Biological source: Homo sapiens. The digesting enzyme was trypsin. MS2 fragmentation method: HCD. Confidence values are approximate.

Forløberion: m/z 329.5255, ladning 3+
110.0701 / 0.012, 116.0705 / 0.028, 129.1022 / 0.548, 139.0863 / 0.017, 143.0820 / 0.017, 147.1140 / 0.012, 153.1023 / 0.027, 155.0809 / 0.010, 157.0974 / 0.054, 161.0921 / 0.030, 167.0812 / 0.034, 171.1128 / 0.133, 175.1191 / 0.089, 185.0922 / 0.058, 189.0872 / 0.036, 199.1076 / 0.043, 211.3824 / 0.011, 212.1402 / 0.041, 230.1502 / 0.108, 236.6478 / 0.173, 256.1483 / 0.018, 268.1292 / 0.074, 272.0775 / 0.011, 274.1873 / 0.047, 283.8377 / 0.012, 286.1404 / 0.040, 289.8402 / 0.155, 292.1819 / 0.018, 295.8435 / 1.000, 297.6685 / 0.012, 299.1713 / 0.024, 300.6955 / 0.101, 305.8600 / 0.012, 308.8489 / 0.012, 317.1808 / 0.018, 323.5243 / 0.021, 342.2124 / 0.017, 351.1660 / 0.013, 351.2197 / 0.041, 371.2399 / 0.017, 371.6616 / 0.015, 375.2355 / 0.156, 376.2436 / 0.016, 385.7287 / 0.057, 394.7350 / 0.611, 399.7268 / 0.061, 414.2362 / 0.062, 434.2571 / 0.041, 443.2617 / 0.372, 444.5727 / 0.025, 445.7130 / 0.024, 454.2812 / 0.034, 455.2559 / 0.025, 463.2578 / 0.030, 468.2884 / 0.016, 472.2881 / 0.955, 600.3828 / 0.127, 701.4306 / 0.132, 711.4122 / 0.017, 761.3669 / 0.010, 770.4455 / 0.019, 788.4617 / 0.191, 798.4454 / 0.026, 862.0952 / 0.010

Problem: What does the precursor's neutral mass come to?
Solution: Neutral mass: 985.555 Da; formula: (m/z − 1.00728) × 3.

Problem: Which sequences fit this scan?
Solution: TPSTKPTVR (prob. 99%)

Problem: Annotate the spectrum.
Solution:
y1	175.1191
y2	274.1873
y3	375.2355
y4	472.2881
y4 2+	236.6478
y5	600.3828
y5 2+	300.6955
y6	701.4306
y6 2+	351.2197
y7	788.4617
y7 2+	394.7350
y8 2+	443.2617
y8 3+	295.8435
b2	199.1076
b3	286.1404
y4-H2O	454.2812
y5-NH3 2+	292.1819
y6-H2O 2+	342.2124
y7-H2O	770.4455
y7-H2O 2+	385.7287
y8-H2O 2+	434.2571
b3-H2O	268.1292
b6-H2O 2+	297.6685
a2	171.1128
precursor-H2O 3+	323.5243
internal PS-CO	157.0974
internal ST-CO	161.0921
internal PS-H2O	167.0812
internal PS	185.0922
internal ST	189.0872
internal TK-H2O	212.1402
internal TK	230.1502
internal STK-H2O	299.1713
internal STK	317.1808
internal PSTK	414.2362